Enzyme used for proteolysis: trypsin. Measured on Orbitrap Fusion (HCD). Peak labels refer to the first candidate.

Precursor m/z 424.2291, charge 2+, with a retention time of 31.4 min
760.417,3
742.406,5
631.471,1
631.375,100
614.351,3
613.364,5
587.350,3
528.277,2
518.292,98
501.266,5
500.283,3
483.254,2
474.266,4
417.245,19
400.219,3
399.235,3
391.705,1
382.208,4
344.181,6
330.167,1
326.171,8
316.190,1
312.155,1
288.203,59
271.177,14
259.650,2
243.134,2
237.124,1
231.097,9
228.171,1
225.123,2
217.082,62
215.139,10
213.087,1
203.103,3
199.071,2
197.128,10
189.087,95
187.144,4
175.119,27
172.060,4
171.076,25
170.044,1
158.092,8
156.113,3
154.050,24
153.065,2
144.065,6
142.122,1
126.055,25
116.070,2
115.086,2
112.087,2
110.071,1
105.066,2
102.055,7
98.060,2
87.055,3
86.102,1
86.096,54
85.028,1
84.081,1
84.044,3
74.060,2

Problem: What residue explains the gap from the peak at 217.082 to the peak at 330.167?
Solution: The distance between the peaks is 113.085, which fits the residue mass of leucine or isoleucine (L/I), 113.084.

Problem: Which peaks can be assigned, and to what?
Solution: 175.119: y1; 288.203: y2; 417.245: y3; 518.292: y4; 259.650: y4²⁺; 631.375: y5; 316.190: y5²⁺; 760.417: y6; 217.082: b2; 330.167: b3; 158.092: y1-NH3; 271.177: y2-NH3; 399.235: y3-H2O; 400.219: y3-NH3; 500.283: y4-H2O; 501.266: y4-NH3; 613.364: y5-H2O; 614.351: y5-NH3; 742.406: y6-H2O; 199.071: b2-H2O; 312.155: b3-H2O; 189.087: a2; 187.144: int. IT-CO; 197.128: int. IT-H2O; 203.103: int. TE-CO; 213.087: int. TE-H2O; 215.139: int. IT; 225.123: int. EI-H2O; 231.097: int. TE; 243.134: int. EI; 326.171: int. EIT-H2O; 344.181: int. EIT; 74.060: immonium T; 84.044: immonium E-H2O; 86.096: immonium L/I; 102.055: immonium E; 112.087: immonium R-NH3

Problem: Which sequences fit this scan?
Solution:
* SEITELR (confidence 0.99)

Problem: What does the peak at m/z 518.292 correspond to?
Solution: For m/z 518.292, the assignment is y4: the last 4 residues (TELR), charge 1+.

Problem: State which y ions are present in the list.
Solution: y1, y2, y3, y4, y5 and y6.

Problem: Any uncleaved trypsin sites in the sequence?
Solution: There are none.